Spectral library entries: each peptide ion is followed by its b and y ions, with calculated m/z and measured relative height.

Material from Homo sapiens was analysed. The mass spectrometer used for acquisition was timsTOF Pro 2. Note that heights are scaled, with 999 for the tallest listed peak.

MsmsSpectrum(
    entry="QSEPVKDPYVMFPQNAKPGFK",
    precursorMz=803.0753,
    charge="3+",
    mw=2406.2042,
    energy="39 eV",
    masses=np.array([216.098, 345.140, 441.222, 445.248, 448.255, 493.775, 522.753, 541.262, 567.309, 572.288, 576.350, 637.808, 647.388, 682.363, 761.430, 784.384, 812.421, 881.436, 889.489, 986.542, 1032.043, 1044.500, 1096.564, 1133.610, 1140.080, 1143.568, 1264.651, 1274.609, 1421.677]),
    heights=np.array([274, 312, 257, 354, 320, 438, 405, 396, 999, 569, 476, 371, 143, 780, 266, 325, 527, 396, 270, 358, 261, 190, 38, 173, 105, 308, 185, 299, 253]),
    label=["b2", "b3", "b8 2+", "y8 2+", "y4", "y9 2+", "b9 2+", "b5", "y10 2+", "b10 2+", "y5", "b11 2+", "y6", "y12 2+", "y7", "b7", "y14 2+", "b8", "y8", "y9", "y18 2+", "b9", "y19 2+", "y10", "y20 2+", "b10", "y11", "b11", "b12"]
)

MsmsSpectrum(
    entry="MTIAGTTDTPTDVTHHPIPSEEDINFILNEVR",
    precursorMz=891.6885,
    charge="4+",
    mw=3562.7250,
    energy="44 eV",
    masses=np.array([233.095, 274.187, 346.180, 403.230, 417.217, 517.273, 630.357, 743.441, 789.394, 791.360, 840.388, 890.509, 892.408, 894.462, 1004.552, 1037.499, 1166.542, 1180.106, 1205.535, 1224.055, 1232.663, 1237.619, 1280.597, 1336.669, 1337.619, 1411.153, 1444.707]),
    heights=np.array([493, 342, 394, 324, 420, 368, 999, 623, 238, 39, 212, 394, 886, 39, 420, 316, 459, 316, 195, 484, 298, 195, 463, 242, 151, 225, 445]),
    label=["b2", "y2", "b3", "y3", "b4", "y4", "y5", "y6", "y13 2+", "b8", "b16 2+", "y7", "b9", "y15 2+", "y8", "b20 2+", "b22 2+", "y20 2+", "b12", "b23 2+", "y10", "y21 2+", "b24 2+", "y23 2+", "b25 2+", "b26 2+", "y25 2+"]
)

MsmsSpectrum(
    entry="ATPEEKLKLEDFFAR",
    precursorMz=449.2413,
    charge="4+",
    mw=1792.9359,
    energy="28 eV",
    masses=np.array([393.224, 513.274, 540.293, 633.864, 655.320, 656.325, 762.906, 784.362, 897.446, 1025.542, 1138.625]),
    heights=np.array([718, 578, 999, 546, 593, 773, 515, 359, 476, 86, 523]),
    label=["y3", "y8 2+", "y4", "y10 2+", "y5", "b6", "y12 2+", "y6", "y7", "y8", "y9"]
)

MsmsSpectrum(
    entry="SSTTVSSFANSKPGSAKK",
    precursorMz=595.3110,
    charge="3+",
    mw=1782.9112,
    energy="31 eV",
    masses=np.array([346.245, 377.167, 490.298, 567.817, 587.351, 611.333, 654.849, 676.328, 704.383, 715.446, 754.907, 802.478, 805.431, 916.521, 987.558]),
    heights=np.array([672, 626, 385, 448, 459, 632, 838, 436, 655, 368, 999, 69, 678, 321, 465]),
    label=["y3", "b4", "y5", "y11 2+", "y6", "y12 2+", "y13 2+", "b14 2+", "y14 2+", "y7", "y15 2+", "y8", "y16 2+", "y9", "y10"]
)

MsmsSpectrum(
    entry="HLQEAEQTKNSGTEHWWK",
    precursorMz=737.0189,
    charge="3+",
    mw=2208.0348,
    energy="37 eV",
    masses=np.array([251.150, 333.192, 508.251, 515.741, 519.271, 572.762, 579.289, 590.291, 708.331, 751.363, 777.363, 785.373, 836.390, 845.893, 915.924, 937.437, 943.442, 979.953, 1030.474, 1031.972, 1036.495, 1065.532, 1144.517, 1272.612]),
    heights=np.array([583, 466, 475, 649, 816, 158, 699, 999, 599, 708, 624, 483, 616, 824, 575, 575, 316, 533, 782, 400, 916, 566, 500, 458]),
    label=["b2", "y2", "b4", "y8 2+", "y3", "y9 2+", "b5", "b10 2+", "b6", "y12 2+", "b14 2+", "y5", "b7", "b15 2+", "y15 2+", "b8", "y7", "y16 2+", "y8", "b17 2+", "y17 2+", "b9", "y9", "y10"]
)

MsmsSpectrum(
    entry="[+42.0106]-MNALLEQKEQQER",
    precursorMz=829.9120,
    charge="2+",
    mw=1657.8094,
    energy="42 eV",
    masses=np.array([288.101, 359.138, 432.220, 472.222, 585.307, 689.321, 714.349, 817.416, 945.475, 1074.517, 1099.545, 1187.601, 1300.686, 1371.723, 1485.766]),
    heights=np.array([439, 934, 999, 700, 476, 878, 261, 691, 458, 430, 84, 598, 290, 93, 84]),
    label=["b2", "b3", "y3", "b4", "b5", "y5", "b6", "y6", "y7", "y8", "b9", "y9", "y10", "y11", "y12"]
)

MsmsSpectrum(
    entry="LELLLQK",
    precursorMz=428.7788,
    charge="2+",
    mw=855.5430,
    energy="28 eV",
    masses=np.array([243.134, 275.171, 356.218, 388.255, 469.302, 501.340, 614.424, 743.466]),
    heights=np.array([605, 353, 578, 999, 489, 652, 659, 326]),
    label=["b2", "y2", "b3", "y3", "b4", "y4", "y5", "y6"]
)

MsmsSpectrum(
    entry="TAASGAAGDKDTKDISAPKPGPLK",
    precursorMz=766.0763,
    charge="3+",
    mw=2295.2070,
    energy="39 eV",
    masses=np.array([244.129, 331.161, 459.220, 511.324, 530.257, 587.789, 645.302, 676.401, 701.844, 736.472, 807.509, 883.986, 893.453, 894.541, 919.505, 945.427, 955.023, 983.534, 1027.050, 1046.475, 1062.568, 1098.087, 1122.652]),
    heights=np.array([652, 212, 254, 186, 229, 330, 999, 313, 220, 580, 292, 190, 254, 618, 262, 262, 271, 377, 461, 237, 390, 220, 275]),
    label=["b3", "b4", "b6", "y5", "b7", "b13 2+", "b14 2+", "y13 2+", "b15 2+", "y7", "y8", "y17 2+", "b19 2+", "y9", "y18 2+", "b11", "y19 2+", "y20 2+", "y21 2+", "b12", "y22 2+", "y23 2+", "y11"]
)